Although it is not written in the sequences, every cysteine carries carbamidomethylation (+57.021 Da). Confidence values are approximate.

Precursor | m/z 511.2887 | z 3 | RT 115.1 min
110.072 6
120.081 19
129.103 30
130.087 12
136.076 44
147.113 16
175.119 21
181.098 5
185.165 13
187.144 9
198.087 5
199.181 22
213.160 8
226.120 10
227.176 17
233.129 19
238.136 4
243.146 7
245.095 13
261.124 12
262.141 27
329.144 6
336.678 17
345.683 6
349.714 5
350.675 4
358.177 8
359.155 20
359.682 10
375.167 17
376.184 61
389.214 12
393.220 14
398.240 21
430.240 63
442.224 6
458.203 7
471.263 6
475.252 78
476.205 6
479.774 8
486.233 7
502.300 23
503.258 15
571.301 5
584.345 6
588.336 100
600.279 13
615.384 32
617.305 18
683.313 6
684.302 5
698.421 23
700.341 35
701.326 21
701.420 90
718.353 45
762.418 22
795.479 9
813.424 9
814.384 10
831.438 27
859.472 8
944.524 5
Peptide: KNPYNTLILVNDK
Confidence: secure
Modified residues: none; Monoisotopic mass: 1530.8406 Da; From protein: Aliphatic amidase (amiE, O25067); Position in protein: 112-124; Taxon: Helicobacter pylori; Stretches of unproven order: K1-N2, P3-Y4
Ions assigned: 588.336 [y5] | 701.420 [y6] | 475.252 [y4] | 376.184 [y3] | 718.353 [b6] | 136.076 [imm Y] | 700.341 [b6-18] | 129.103 [y1-18] | 831.438 [b7] | 262.141 [y2] | 199.181 [internal-LI-28] | 701.326 [b6-17] | 359.155 [y3-17] | 233.129 [internal-PY-28] | 617.305 [b5] | 227.176 [internal-LI] | 375.167 [internal-NPY] | 147.113 [y1] | 503.258 [b4] | 185.165 [internal-LV-28] | 600.279 [b5-17] | 261.124 [internal-PY] | 130.087 [y1-17] | 359.682 [b6(2+)] | 226.120 [b2-17] | 813.424 [b7-18] | 213.160 [internal-LV] | 358.177 [y3-18] | 486.233 [b4-17] | 243.146 [b2] | 329.144 [internal-VND] | 944.524 [b8] | 350.675 [b6-18(2+)]

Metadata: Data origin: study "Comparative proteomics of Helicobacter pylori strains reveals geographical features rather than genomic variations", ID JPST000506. The proteins underwent trypsin digestion.